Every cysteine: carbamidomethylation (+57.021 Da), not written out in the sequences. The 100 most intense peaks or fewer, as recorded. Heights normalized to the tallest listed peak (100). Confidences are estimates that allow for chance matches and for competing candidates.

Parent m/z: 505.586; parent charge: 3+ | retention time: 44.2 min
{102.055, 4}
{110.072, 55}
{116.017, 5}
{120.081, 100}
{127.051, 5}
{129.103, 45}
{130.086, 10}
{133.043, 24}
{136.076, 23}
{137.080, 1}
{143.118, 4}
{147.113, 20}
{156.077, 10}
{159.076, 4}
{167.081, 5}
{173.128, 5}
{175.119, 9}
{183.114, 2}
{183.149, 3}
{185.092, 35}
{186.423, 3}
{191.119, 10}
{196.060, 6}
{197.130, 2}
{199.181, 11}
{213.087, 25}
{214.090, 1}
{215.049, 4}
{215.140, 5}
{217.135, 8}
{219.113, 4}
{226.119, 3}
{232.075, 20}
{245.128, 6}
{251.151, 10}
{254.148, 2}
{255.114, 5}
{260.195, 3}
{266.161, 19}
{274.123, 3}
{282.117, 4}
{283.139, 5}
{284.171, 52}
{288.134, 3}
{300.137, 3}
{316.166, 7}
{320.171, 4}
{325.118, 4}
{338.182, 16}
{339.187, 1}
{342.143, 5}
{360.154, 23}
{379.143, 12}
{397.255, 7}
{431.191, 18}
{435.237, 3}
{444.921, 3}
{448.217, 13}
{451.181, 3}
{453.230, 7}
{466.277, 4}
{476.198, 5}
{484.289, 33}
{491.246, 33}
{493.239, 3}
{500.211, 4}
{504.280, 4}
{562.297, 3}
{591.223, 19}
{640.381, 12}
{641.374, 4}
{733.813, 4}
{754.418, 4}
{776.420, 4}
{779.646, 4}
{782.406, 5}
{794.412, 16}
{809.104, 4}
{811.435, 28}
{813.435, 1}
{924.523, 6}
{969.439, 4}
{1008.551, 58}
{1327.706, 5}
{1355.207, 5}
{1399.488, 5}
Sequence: DPFACIGNGVSLHK (prob. 0.99)
Molecular formula: C66H103N19O20S | Explained intensity: 68% | Bonds covered: 11 of 13 | Protein: Arginine deiminase (arcA, S6A2A1) | Order taken from the database: D1-P2, G9-V10
Peak identities: 147.113: y1; 284.171: y2; 397.255: y3; 484.289: y4; 640.381: y6; 754.418: y7; 811.435: y8; 924.523: y9; 213.087: b2; 360.154: b3; 431.191: b4; 591.223: b5; 129.103: y1-H2O; 130.086: y1-NH3; 266.161: y2-H2O; 466.277: y4-H2O; 794.412: y8-NH3; 342.143: b3-H2O; 185.092: a2; 191.119: int. FA-CO; 217.135: int. PF-CO; 219.113: int. FA; 232.075: int. AC; 245.128: int. PF; 251.151: int. LH; 274.123: int. CI; 316.166: int. PFA; 320.171: int. SLH-H2O; 338.182: int. SLH; 379.143: int. FAC; 476.198: int. PFAC; 110.072: immonium H; 120.081: immonium F; 133.043: immonium C(cam); 214.090: b2 13C; 339.187: int. SLH 13C

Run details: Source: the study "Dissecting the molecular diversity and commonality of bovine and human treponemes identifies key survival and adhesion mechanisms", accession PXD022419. Experimental condition: organism: Treponema pedis; material: cell pellet. Proteolysis: trypsin. The experiment used Q Exactive as its mass spectrometer.